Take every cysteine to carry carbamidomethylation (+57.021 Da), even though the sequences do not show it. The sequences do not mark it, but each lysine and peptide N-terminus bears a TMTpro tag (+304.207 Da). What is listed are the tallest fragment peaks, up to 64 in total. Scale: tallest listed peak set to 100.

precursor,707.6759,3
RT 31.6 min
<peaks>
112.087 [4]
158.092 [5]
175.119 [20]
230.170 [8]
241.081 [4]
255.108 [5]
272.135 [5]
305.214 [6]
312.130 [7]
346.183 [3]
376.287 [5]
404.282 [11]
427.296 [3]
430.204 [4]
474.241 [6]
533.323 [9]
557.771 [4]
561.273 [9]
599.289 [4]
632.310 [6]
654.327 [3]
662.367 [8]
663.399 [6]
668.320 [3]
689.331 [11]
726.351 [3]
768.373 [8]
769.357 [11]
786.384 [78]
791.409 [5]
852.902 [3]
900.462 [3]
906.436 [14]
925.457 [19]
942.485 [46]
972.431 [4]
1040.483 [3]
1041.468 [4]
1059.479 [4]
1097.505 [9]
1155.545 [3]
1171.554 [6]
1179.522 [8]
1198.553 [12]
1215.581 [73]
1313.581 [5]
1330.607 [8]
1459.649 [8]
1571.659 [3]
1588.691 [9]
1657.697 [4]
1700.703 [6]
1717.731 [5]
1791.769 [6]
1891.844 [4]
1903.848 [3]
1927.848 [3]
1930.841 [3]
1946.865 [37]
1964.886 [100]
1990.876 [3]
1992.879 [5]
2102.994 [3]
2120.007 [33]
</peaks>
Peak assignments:
- imm. R-NH3, 112.087
- y1-NH3, 158.092
- y1, 175.119
- y2-NH3, 272.135
- cleaved tag, 305.214
- y3, 346.183
- a1, 376.287
- b1, 404.282
- int TGDR, 430.204
- y5, 474.241
- b2, 533.323
- y12++, 557.771
- y6, 561.273
- y13-H2O++, 599.289
- y7, 632.310
- b3, 662.367
- b9++, 668.320
- y8, 689.331
- y9-H2O, 768.373
- y9-NH3, 769.357
- y9, 786.384
- b4, 791.409
- b14++, 852.902
- b5, 906.436
- y10-NH3, 925.457
- y10, 942.485
- y11-NH3, 1040.483
- y12-NH3, 1097.505
- b8, 1179.522
- y13-NH3, 1198.553
- y13, 1215.581
- y14-NH3, 1313.581
- y14, 1330.607
- y15, 1459.649
- y16-NH3, 1571.659
- y16, 1588.691
- y17-NH3, 1700.703
- y17, 1717.731
Putative peptide: VEEEDTGDRPGASGAGNR
How sure: 99%
Calculated mass: 2120.0055 Da
Backbone bonds with an ion: 15 of 17
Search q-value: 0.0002
Source protein: EH domain binding protein 1-like 1 (Ehbp1l1, E9QP49)
Position in protein: 378-395
Protein's organism: Mus musculus
Neutral mass: 2120.006 Da

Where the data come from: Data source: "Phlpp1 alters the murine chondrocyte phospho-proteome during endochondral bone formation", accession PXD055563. This one is from Mus musculus. Sample conditions: material: chondrocytes; extract: total protein (unenriched); fraction: 02. Peptides were produced with trypsin as the protease. The instrument was Orbitrap Fusion Lumos.